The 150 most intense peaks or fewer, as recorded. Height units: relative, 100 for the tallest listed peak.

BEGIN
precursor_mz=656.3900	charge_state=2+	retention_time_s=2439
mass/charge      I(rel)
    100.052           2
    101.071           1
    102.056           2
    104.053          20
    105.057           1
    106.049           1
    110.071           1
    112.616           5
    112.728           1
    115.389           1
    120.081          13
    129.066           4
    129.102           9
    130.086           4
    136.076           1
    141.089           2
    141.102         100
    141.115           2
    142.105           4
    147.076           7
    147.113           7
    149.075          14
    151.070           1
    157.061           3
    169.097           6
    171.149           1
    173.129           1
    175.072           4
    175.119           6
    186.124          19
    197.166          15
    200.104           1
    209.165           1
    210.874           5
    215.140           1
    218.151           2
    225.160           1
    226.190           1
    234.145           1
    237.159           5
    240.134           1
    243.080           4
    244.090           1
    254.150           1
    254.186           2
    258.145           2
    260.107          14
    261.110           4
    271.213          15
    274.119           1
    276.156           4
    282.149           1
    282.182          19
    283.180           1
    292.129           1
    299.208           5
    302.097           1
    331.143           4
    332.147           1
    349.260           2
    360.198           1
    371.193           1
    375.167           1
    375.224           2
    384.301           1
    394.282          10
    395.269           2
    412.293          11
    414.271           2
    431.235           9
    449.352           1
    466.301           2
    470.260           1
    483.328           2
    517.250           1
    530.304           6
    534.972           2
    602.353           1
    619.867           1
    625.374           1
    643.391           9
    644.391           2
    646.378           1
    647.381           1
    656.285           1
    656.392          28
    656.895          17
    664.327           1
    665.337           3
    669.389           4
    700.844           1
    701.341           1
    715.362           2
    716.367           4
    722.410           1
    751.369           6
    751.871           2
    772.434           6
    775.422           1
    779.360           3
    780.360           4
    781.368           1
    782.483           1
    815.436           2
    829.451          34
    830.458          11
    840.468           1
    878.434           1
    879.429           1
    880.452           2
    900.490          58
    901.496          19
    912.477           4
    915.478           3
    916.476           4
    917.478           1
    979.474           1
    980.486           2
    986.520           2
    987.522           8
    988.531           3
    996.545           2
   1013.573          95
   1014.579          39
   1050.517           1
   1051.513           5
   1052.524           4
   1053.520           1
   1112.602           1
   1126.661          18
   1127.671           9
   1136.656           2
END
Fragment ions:
y1 +R	175.119
y4 +GGA	360.198
y5 +A	431.235
y6 +V	530.304
y7 +L	643.391
y8 +E	772.434
y9 +G	829.451
y10 +A	900.490
y11 +I	1013.573
y12 +I	1126.661
b2 +K(cam)I	299.208
b3 +I	412.293
b4 +A	483.328
b6 +GE	669.389
b7 +L	782.483
y11-NH3	996.545
b2-NH3	282.182
b3-H2O	394.282
b3-NH3	395.269
b4-NH3	466.301
a2	271.213
a3	384.301
precursor-H2O++	647.381
precursor++	656.392
AG-CO internal	101.071
AG internal	129.066
IAGE internal	371.193
immonium E	102.056
y7 iso1	644.391
precursor++ iso1	656.895
y9 iso1	830.458
y10 iso1	901.496
y11 iso1	1014.579
y12 iso1	1127.671
Possible identities:
* K(cam)IIAGELVAGGAR [0.60]
* (cam)-KIIAGELVAGGAR [0.25]
The fragments leave the site open.
Organism: Clostridioides difficile | Precursor neutral mass: 1310.765 Da

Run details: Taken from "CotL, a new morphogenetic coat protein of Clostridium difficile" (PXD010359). Sample source (organism): Clostridioides difficile 630. Protease used: trypsin. Instrument used: Q Exactive HF. Fragmentation used: HCD.